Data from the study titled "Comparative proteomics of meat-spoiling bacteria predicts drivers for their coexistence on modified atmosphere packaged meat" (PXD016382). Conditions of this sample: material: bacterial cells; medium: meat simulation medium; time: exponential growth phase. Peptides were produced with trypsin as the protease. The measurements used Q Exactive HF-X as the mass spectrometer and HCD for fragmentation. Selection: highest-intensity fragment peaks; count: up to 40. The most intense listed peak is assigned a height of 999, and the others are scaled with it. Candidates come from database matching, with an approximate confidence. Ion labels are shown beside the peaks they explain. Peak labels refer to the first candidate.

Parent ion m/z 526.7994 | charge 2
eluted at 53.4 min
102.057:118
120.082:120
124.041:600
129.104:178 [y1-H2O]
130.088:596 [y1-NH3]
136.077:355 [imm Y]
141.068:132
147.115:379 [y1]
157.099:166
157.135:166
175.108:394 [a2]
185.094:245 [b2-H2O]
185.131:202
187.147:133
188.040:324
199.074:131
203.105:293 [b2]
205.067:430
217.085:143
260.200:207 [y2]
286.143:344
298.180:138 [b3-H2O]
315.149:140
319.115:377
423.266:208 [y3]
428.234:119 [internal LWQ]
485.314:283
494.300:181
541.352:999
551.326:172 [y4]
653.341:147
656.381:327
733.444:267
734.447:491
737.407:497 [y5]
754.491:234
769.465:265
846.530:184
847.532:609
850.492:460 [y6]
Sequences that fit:
#1 TTLWQYIK (very high)
Calculated mass: 1051.5702 Da | Mass error: +13.3 ppm | Cleavages seen: 6 of 7 | Protein's organism: Leuconostoc gelidum | Observed mass: 1051.584 Da | Order not fixed by the main ion series: none